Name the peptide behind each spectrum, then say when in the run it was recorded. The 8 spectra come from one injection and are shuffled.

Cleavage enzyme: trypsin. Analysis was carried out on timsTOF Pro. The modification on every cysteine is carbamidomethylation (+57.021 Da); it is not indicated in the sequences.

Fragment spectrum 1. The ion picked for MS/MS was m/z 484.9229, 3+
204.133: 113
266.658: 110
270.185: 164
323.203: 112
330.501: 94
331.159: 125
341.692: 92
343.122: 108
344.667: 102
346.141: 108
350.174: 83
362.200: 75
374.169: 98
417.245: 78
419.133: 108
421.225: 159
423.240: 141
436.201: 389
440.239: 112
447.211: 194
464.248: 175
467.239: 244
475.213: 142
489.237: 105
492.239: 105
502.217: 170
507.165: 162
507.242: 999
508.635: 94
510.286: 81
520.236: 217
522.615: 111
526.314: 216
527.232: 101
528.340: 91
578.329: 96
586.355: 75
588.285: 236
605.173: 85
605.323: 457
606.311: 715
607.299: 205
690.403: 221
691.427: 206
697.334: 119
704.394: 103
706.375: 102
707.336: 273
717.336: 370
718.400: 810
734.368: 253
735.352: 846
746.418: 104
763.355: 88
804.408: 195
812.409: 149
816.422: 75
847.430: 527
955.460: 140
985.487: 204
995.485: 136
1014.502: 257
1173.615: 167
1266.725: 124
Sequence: IKDTFLEVASDSK
Estimated probability: 0.99
Also possible: none
Explained peaks: y3-H2O at 331.159; y4 at 436.201; b4-H2O at 440.239; y5-H2O at 489.237; int KDTF at 492.239; y5 at 507.242; y6-H2O at 588.285; b5 at 605.323; y6 at 606.311; y7-H2O at 717.336; b6 at 718.400; y7 at 735.352; y9 at 995.485
Retention time: 42.9 min

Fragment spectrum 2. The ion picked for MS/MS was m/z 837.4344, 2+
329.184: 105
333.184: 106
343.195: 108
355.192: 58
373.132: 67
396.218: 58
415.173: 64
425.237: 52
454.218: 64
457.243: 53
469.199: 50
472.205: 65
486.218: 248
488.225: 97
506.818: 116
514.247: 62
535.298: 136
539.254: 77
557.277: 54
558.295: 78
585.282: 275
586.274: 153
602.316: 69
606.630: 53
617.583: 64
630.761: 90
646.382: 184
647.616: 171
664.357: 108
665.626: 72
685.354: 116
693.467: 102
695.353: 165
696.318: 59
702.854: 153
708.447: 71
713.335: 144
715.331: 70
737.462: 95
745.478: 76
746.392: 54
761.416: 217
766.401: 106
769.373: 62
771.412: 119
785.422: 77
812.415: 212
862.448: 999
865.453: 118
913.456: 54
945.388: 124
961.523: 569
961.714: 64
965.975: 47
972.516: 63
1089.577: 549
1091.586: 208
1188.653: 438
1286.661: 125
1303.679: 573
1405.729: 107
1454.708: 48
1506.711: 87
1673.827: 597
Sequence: AADIDVQVTDISLASR
Estimated probability: 0.99
Also possible: none
Explained peaks: y3 at 333.184; b5 at 486.218; b6 at 585.282; y6 at 646.382; b7-NH3 at 696.318; b7 at 713.335; y7 at 761.416; y14^2+ at 766.401; b8 at 812.415; y8 at 862.448; b9 at 913.456; y9 at 961.523; y10 at 1089.577; y11 at 1188.653; y12-NH3 at 1286.661; y12 at 1303.679
Retention time: 66.4 min

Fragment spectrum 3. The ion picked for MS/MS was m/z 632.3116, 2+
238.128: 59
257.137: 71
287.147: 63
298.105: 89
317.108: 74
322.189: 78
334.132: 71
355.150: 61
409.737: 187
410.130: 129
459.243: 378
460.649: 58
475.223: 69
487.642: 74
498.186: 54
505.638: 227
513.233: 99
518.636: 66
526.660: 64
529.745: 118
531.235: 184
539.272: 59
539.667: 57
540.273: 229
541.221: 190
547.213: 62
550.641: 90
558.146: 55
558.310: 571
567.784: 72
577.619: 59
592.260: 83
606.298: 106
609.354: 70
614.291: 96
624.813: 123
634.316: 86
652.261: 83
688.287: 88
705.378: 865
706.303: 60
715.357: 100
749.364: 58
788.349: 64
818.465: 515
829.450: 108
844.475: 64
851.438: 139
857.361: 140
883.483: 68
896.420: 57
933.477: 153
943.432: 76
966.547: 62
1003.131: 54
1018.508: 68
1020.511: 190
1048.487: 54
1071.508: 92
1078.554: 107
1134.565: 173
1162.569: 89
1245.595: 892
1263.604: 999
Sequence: EGGSDLFVHFR
Estimated probability: 0.99
Also possible: none
Explained peaks: int GGSD at 317.108; y2 at 322.189; y6^2+ at 409.737; y3 at 459.243; y9^2+ at 539.272; b6-H2O at 541.221; y4 at 558.310; y10^2+ at 567.784; b7-H2O at 688.287; y5 at 705.378; b7 at 706.303; y6 at 818.465; y7 at 933.477; y8 at 1020.511; b10-H2O at 1071.508; y10 at 1134.565; precursor at 1263.604
Retention time: 49.2 min

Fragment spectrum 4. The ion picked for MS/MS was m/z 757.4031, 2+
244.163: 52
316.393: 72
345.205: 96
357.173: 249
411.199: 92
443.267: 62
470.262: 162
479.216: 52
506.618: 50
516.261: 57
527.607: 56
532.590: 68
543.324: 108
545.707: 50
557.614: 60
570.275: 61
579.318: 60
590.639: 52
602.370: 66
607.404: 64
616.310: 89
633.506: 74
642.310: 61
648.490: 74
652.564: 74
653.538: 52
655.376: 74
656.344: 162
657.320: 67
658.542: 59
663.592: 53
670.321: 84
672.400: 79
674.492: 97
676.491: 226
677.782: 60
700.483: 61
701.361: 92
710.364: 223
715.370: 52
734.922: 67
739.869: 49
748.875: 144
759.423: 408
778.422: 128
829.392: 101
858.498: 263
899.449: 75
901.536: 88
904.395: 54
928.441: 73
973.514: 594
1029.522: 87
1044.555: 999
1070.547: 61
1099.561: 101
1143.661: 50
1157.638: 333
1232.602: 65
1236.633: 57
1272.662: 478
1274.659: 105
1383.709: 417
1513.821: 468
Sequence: LQDIADVSEVVTPK
Estimated probability: 0.99
Also possible: none
Explained peaks: y2 at 244.163; b3 at 357.173; b4 at 470.262; y11^2+ at 579.318; y6-NH3 at 655.376; y6 at 672.400; y7 at 759.423; y8 at 858.498; y9 at 973.514; y10 at 1044.555; b10 at 1070.547; y11 at 1157.638; y12 at 1272.662; y13-NH3 at 1383.709
Retention time: 60.7 min

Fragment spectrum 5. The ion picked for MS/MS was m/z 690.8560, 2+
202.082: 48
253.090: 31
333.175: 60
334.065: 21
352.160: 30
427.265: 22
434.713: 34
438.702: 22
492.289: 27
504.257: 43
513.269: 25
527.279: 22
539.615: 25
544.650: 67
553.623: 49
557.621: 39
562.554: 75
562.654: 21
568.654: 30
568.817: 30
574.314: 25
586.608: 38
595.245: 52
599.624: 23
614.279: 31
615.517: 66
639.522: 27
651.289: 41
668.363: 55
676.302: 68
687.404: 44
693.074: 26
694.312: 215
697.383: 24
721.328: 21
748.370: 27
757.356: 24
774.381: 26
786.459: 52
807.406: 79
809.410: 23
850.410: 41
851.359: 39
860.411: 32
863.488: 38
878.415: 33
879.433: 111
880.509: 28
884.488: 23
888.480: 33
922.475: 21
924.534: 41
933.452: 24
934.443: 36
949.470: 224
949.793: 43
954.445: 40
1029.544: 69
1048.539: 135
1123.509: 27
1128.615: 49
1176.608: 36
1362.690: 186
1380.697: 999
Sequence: DHVDQVLAAVKGE
Estimated probability: 0.99
Also possible: none
Explained peaks: b2 at 253.090; y3 at 333.175; b3 at 352.160; y6 at 574.314; b5 at 595.245; b6-H2O at 676.302; y7 at 687.404; b6 at 694.312; y8 at 786.459; b7 at 807.406; b8-H2O at 860.411; b9 at 949.470; y10 at 1029.544; b10 at 1048.539; y11 at 1128.615; precursor at 1380.697
Retention time: 48.9 min

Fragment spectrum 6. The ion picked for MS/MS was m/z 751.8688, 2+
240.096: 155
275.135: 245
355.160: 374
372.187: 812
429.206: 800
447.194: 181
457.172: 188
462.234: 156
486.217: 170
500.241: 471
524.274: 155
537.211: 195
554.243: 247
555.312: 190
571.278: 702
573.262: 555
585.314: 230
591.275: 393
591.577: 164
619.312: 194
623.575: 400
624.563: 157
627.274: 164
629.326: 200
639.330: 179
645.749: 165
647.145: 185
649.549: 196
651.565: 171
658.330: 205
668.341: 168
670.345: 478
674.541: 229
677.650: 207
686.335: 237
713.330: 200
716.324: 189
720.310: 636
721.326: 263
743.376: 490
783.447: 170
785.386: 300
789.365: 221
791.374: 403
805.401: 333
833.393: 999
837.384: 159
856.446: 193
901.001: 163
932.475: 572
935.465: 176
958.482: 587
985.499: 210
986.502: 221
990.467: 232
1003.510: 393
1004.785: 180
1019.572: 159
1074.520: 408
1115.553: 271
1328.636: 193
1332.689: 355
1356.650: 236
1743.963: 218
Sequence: FSGVAEEIVAAGPQQ
Estimated probability: 0.99
Also possible: none
Explained peaks: y2 at 275.135; y3-NH3 at 355.160; y3 at 372.187; y4 at 429.206; b5 at 462.234; y5 at 500.241; y6 at 571.278; b6-H2O at 573.262; b6 at 591.275; y7 at 670.345; b7 at 720.310; precursor-NH3^2+ at 743.376; y8 at 783.447; a8 at 805.401; b8 at 833.393; b9 at 932.475; b10-H2O at 985.499; b10-H2O isotope at 986.502; b10 at 1003.510
Retention time: 64.8 min

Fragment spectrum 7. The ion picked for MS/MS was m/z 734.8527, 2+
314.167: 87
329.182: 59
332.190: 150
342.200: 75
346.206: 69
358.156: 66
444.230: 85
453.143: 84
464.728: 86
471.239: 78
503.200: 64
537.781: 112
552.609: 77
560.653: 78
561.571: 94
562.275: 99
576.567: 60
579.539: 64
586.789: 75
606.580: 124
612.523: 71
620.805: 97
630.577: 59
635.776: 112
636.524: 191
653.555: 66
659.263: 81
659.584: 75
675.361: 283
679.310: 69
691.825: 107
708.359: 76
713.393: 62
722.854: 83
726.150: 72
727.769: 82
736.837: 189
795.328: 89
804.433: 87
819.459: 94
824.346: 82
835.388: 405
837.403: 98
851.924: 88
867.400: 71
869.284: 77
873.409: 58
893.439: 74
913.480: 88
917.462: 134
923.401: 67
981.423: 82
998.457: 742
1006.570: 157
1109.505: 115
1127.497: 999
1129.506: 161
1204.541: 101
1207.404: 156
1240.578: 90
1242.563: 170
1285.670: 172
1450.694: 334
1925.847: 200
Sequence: DLIEYCLTEGQK
Estimated probability: 0.99
Also possible: none
Explained peaks: y6-H2O^2+ at 329.182; y3 at 332.190; b3 at 342.200; int EYC at 453.143; b4 at 471.239; y5 at 562.275; y6 at 675.361; y7 at 835.388; y8-NH3 at 981.423; y8 at 998.457; y9 at 1127.497; y10 at 1240.578
Retention time: 57.3 min

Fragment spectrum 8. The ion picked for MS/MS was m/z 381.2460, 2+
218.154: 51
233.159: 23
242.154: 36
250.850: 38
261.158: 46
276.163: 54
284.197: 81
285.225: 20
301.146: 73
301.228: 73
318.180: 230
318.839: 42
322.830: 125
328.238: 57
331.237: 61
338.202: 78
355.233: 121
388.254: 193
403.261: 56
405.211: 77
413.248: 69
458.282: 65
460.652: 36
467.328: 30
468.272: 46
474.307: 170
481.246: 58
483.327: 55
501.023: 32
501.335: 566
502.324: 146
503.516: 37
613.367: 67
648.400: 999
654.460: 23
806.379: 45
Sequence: IFLGLAK
Estimated probability: 0.99
Also possible: none
Explained peaks: y2 at 218.154; a2 at 233.159; b2 at 261.158; int LGL at 284.197; int FLG at 318.180; y3 at 331.237; int LGLA at 355.233; y4 at 388.254; b4-H2O at 413.248; y5 at 501.335; y6 at 648.400
Retention time: 47.5 min